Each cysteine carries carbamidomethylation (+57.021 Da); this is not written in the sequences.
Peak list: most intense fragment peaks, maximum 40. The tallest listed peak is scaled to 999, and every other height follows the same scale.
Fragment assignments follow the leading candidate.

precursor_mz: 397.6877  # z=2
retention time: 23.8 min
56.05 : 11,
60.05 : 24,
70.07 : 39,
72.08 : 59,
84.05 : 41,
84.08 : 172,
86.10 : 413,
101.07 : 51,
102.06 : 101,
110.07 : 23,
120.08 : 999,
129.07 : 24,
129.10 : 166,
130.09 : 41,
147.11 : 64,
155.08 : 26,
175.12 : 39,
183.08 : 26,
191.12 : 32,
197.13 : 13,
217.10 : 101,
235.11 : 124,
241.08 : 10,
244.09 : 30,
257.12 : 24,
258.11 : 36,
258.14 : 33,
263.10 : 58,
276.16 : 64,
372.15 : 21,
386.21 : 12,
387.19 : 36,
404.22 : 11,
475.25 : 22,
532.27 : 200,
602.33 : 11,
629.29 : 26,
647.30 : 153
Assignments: 147.11 is y1 +K, 276.16 is y2 +E, 404.22 is y3 +Q, 475.25 is y4 +A, 532.27 is y5 +G, 647.30 is y6 +D, 263.10 is b2 +FD, 129.10 is y1-H2O, 130.09 is y1-NH3, 258.14 is y2-H2O, 386.21 is y3-H2O, 387.19 is y3-NH3, 629.29 is y6-H2O, 235.11 is a2, 129.07 is int(GA), 244.09 is int(DGA), 257.12 is int(GAQ), 258.11 is int(QE), 372.15 is int(DGAQ), 84.05 is Imm-E-H2O, 84.08 is Imm-K-NH3, 101.07 is Imm-Q, 102.06 is Imm-E, 120.08 is Imm-F
Sequence: FDGAQEK (confidence 99%)
Modifications: none | Molecular formula: C34H51N9O13 | Monoisotopic mass: 793.3606 Da | Backbone bonds with an ion: 6 of 6 | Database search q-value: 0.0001 | Source protein: Protein unc-13 homolog A (Unc13a, Q4KUS2) | Neutral mass: 793.361 Da

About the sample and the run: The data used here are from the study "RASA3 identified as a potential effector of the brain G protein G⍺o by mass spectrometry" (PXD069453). The biological source of the sample is Mus musculus. Conditions of this sample: material: whole brain lysate immunoprecipitate; treatment: control IgG IP; extract: gel plug in-gel tryptic digest. The protease here was trypsin. Instrument for these spectra: Q Exactive Plus.